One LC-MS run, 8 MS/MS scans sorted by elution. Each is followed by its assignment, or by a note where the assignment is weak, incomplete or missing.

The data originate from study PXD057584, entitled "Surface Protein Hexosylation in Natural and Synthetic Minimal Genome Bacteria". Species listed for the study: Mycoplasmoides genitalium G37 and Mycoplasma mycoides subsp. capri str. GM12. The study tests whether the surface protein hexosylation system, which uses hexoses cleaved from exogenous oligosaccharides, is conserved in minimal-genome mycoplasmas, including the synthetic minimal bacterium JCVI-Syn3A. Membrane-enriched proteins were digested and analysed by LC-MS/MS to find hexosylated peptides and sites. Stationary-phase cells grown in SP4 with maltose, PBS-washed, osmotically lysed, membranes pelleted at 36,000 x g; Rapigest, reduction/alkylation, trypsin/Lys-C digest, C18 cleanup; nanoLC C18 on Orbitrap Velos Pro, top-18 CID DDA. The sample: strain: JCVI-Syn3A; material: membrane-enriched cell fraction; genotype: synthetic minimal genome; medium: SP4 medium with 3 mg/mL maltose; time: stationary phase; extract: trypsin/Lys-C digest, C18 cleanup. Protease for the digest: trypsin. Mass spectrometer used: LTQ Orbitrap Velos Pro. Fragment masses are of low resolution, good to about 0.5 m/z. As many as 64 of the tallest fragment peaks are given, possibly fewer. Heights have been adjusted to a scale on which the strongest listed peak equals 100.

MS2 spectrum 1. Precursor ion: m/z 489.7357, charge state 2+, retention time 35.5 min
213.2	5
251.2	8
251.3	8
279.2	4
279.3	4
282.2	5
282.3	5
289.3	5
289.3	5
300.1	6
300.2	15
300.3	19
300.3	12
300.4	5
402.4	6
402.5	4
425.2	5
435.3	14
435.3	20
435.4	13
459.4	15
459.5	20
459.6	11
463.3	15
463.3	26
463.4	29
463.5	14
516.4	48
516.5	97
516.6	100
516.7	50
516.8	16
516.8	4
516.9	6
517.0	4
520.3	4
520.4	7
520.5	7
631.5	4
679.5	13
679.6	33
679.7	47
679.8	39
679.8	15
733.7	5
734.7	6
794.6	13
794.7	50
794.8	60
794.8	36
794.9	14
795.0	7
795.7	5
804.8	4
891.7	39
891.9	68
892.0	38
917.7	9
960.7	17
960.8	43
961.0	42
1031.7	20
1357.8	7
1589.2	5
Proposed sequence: SPDYGGLNR
Match probability: 90%
Other candidates: none found
Chemical formula: C41H63N13O15
Matched intensity: 30%
Cleavages seen: 8 of 8
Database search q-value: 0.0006
Annotated peaks:
  282.3 b_3-H2O
  289.3 y_2
  300.3 b_3
  402.4 y_3
  435.4 a_4
  459.5 y_4
  463.4 b_4
  516.6 y_5
  520.4 b_5
  679.7 y_6
  794.8 y_7
  804.8 b_8
  891.9 y_8

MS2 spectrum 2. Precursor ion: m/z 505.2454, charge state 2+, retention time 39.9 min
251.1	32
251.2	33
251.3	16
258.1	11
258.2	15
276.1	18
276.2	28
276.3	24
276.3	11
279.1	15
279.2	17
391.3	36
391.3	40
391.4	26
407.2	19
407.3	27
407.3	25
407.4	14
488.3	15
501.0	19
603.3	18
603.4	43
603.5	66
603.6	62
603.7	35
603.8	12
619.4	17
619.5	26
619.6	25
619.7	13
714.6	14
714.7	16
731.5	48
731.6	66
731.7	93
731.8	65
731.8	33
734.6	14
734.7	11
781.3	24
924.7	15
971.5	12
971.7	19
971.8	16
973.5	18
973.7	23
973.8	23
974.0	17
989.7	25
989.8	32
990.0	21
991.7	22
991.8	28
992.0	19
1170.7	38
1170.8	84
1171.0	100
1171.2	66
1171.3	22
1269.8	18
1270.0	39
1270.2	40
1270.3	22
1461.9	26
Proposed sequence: DYQVIDEK
Match probability: 30%
Other candidates: something else - 70%
Annotated peaks:
  251.2 a_2
  276.2 y_2
  279.2 b_2
  391.3 y_3
  407.3 b_3
  488.3 b_4-H2O
  603.5 y_5
  619.5 b_5
  714.6 y_6-NH3
  731.7 y_6
  734.6 b_6

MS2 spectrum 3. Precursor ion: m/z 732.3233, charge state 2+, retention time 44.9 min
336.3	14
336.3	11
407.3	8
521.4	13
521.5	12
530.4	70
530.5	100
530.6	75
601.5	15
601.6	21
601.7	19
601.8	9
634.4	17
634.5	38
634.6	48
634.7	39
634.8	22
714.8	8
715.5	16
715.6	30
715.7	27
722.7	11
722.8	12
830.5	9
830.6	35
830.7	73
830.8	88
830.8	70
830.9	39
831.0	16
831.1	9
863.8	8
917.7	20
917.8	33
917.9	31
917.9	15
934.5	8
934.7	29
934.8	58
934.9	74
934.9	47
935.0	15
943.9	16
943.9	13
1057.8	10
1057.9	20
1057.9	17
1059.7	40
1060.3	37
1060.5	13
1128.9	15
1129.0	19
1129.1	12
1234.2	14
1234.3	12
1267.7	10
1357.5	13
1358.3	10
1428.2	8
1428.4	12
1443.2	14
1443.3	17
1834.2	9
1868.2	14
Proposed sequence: (+57.02)-DYANIDNAPEER
Match probability: 35%
Other candidates: something else - 65%
Annotated peaks:
  336.3 b_2
  407.3 b_3
  521.4 b_4
  530.5 y_4
  601.6 y_5
  634.6 b_5
  715.6 y_6
  830.8 y_7
  863.8 b_7
  917.7 b_8-NH3
  934.9 b_8
  943.9 y_8
  1057.9 y_9
  1129.0 y_10

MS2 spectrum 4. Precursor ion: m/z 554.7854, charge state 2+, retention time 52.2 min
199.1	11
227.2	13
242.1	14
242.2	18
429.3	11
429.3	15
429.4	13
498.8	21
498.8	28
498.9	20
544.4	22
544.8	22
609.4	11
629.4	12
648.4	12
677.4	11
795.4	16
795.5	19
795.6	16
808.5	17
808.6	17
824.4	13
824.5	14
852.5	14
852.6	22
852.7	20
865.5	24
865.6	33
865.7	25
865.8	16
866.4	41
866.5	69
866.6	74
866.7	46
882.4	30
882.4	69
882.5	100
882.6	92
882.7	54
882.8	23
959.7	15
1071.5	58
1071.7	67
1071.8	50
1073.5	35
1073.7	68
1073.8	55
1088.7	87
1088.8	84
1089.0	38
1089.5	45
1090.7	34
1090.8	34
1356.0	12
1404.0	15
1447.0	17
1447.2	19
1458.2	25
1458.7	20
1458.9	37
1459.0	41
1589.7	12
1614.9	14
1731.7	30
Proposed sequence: LISDAEFASR
Match probability: 75%
Other candidates: something else - 25%
Annotated peaks:
  199.1 a_2
  227.2 b_2
  429.3 b_4
  609.4 y_5
  629.4 b_6
  795.5 y_7
  865.5 y_8-NH3
  882.5 y_8

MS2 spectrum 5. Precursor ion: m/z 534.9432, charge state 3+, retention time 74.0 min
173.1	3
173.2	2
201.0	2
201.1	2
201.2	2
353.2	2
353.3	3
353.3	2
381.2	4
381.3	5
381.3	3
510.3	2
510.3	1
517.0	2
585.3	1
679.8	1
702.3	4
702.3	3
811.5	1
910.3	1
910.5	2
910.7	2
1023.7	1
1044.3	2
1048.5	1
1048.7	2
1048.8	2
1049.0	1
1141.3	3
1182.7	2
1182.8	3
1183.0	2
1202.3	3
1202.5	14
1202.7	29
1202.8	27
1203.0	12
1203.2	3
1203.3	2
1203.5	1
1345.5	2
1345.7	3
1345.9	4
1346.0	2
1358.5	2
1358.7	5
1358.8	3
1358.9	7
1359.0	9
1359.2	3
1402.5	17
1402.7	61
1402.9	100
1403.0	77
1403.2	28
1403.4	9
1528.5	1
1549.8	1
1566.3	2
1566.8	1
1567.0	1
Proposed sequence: no confident match

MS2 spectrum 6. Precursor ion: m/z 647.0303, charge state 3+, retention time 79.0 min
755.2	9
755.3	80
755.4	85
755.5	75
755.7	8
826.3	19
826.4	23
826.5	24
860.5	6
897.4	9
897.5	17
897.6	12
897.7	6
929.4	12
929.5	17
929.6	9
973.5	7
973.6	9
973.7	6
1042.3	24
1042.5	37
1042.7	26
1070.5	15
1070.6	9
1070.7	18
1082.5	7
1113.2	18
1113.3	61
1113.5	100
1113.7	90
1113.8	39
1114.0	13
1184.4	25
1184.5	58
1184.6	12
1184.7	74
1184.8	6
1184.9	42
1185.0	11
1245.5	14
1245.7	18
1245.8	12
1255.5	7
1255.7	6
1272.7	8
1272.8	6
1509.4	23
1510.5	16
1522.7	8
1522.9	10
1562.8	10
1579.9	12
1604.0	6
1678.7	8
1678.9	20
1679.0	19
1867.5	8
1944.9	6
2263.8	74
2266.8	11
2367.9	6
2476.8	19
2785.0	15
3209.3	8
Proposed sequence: (+57.02)-DYLRPAVGLAAPQIGVNK
Match probability: 55%
Other candidates: D(+57.02)YLRPAVGLAAPQIGVNK - 5%; something else - 40%
Same sequence; the site is what is uncertain.
Annotated peaks for the leading candidate:
  755.4 y_7
  826.5 y_8
  897.5 y_9
  929.5 b_8
  1042.5 b_9
  1113.5 b_10
  1184.7 b_11
  1522.9 b_14
  1562.8 b_15-NH3
  1579.9 b_15
  1604.0 y_16
  1678.9 b_16

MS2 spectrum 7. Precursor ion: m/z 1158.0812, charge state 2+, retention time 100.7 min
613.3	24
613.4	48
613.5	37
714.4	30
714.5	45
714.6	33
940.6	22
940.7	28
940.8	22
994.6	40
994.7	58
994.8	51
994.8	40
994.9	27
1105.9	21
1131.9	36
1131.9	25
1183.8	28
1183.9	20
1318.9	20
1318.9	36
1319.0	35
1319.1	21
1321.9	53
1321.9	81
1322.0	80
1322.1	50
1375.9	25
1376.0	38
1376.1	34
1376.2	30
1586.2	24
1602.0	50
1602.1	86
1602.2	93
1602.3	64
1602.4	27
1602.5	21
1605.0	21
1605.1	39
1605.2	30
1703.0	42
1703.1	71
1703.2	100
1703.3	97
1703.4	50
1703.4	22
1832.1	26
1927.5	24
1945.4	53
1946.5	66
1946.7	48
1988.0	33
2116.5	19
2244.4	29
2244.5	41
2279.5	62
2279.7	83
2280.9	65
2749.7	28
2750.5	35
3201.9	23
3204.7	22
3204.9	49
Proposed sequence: IC(+57.02)PIETPEGPNIGLINNLSTY
Match probability: 70%
Other candidates: something else - 30%
Annotated peaks:
  613.4 b_5
  714.5 b_6
  940.7 b_8
  994.7 y_9
  1318.9 y_12
  1321.9 b_12
  1376.0 y_13
  1602.2 y_15
  1605.1 b_15
  1703.2 y_16
  1832.1 y_17
  1945.4 y_18
  1946.5 y_18 M+1
  2116.5 b_20-H2O

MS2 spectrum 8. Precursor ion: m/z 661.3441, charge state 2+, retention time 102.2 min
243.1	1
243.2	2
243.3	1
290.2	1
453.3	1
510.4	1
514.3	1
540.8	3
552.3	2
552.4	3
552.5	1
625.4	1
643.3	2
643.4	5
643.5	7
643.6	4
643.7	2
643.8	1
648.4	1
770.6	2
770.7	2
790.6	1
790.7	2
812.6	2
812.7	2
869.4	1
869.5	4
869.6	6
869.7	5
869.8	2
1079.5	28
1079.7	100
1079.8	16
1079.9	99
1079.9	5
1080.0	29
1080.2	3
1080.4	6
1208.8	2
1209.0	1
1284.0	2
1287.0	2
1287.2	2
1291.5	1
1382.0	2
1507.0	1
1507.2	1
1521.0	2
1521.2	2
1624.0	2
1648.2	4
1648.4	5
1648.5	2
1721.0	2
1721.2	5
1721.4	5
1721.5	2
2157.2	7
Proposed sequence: IEPLGFIFDDR
Match probability: 65%
Other candidates: something else - 35%
Annotated peaks:
  540.8 y_9++
  552.4 y_4
  770.7 b_7
  812.6 y_6
  869.6 y_7
  1079.7 y_9
  1208.8 y_10